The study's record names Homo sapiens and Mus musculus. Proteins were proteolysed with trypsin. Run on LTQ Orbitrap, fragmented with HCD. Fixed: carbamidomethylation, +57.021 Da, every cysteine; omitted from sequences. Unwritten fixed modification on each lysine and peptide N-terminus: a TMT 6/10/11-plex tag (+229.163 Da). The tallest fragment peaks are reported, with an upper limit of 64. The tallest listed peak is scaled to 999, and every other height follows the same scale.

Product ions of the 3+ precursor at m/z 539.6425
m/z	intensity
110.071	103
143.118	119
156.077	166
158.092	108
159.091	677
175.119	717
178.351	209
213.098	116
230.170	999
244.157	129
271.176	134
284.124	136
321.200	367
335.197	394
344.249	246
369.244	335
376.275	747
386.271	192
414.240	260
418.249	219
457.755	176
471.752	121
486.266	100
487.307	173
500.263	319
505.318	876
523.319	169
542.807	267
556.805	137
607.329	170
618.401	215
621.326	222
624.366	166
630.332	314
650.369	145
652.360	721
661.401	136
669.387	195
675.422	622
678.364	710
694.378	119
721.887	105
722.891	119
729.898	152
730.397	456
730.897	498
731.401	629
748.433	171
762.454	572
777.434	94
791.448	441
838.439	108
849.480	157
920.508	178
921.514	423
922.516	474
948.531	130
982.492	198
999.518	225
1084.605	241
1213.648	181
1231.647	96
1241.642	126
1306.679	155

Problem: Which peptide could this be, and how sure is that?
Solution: RPGEWSGLEK
Estimated probability: 0.99

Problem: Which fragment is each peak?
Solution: 376.275 -> y1; 505.318 -> y2; 618.401 -> y3; 675.422 -> y4; 762.454 -> y5; 948.531 -> y6; 1231.647 -> y9; 386.271 -> b1; 669.387 -> b4; 335.197 -> b4(2+); 471.752 -> b6(2+); 999.518 -> b7; 500.263 -> b7(2+); 556.805 -> b8(2+); 1241.642 -> b9; 621.326 -> b9(2+); 487.307 -> y2-H2O; 244.157 -> y2-H2O(2+); 1213.648 -> y9-H2O; 607.329 -> y9-H2O(2+); 523.319 -> b3-NH3; 652.360 -> b4-NH3; 838.439 -> b5-NH3; 982.492 -> b7-NH3; 284.124 -> internal PGE; 159.091 -> imm. W; 230.170 -> tag ion
Apparently also in the isolation window: TSPYILR [z=2] - 175.119 -> y1; 418.249 -> b2; 661.401 -> y5; 678.364 -> b4; 748.433 -> y6; 791.448 -> b5